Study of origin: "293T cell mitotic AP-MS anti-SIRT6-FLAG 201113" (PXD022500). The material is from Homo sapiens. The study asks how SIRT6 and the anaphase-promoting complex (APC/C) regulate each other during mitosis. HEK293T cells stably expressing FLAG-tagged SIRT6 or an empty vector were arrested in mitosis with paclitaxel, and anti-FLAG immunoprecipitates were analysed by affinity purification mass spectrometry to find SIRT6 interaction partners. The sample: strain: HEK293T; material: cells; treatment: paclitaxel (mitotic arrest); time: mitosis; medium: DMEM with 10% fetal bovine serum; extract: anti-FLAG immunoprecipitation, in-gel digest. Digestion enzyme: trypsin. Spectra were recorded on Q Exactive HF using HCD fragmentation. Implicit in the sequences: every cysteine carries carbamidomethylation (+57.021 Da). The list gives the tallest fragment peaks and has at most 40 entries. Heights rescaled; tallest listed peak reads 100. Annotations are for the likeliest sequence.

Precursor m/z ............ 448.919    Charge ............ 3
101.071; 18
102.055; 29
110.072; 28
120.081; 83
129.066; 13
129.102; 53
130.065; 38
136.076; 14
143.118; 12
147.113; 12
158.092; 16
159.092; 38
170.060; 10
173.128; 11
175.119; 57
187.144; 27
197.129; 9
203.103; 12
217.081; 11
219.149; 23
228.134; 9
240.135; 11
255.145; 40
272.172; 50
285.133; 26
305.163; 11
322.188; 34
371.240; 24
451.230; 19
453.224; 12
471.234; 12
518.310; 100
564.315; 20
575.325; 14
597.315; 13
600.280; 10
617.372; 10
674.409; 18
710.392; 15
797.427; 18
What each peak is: 518.31 (y4), 120.08 (imm(F)), 175.12 (y1), 272.17 (y2), 255.15 (y2-NH3), 159.09 (imm(W)), 102.06 (a1), 371.24 (y3), 101.07 (imm(Q)), 158.09 (y1-NH3), 471.23 (internal VQWG), 240.14 (b2-H2O), 617.37 (y5), 197.13 (internal VP), 228.13 (internal VQ)
Interpretation: EKVQWGVFVPR
Match confidence: 98%
Mods: none; Formula: C64H97N17O15; Monoisotopic mass: 1343.7350 Da; Matched intensity: 52%; From protein: WD repeat-containing protein 75 (WDR75, Q8IWA0); Species: Homo sapiens